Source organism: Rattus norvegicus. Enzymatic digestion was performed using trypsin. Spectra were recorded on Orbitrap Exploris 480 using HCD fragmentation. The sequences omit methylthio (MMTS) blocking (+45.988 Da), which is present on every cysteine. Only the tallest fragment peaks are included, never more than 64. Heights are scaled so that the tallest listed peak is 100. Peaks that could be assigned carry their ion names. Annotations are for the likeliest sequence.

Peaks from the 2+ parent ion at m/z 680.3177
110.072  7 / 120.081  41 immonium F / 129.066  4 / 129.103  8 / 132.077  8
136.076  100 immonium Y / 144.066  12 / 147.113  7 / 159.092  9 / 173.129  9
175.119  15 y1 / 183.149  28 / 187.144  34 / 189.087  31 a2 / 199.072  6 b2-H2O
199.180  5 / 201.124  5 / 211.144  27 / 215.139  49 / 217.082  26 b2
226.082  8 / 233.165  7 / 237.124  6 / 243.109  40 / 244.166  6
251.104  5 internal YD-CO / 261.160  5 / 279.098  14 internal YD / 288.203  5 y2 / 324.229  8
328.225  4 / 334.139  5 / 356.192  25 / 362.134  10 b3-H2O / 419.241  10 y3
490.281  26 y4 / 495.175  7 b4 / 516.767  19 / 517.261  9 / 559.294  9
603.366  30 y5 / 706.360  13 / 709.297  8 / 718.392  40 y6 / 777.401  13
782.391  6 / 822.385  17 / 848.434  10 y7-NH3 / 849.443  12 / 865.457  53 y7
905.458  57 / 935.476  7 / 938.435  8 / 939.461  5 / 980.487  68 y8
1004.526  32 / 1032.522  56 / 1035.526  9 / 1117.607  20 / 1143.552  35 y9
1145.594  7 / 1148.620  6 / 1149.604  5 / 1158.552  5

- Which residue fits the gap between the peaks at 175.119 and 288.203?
  Gap of 113.084 observed, consistent with residue mass 113.084 for leucine or isoleucine (L/I).

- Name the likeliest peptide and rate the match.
  - DTYDFDIAMLR	0.99

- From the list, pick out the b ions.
  b2 and b4.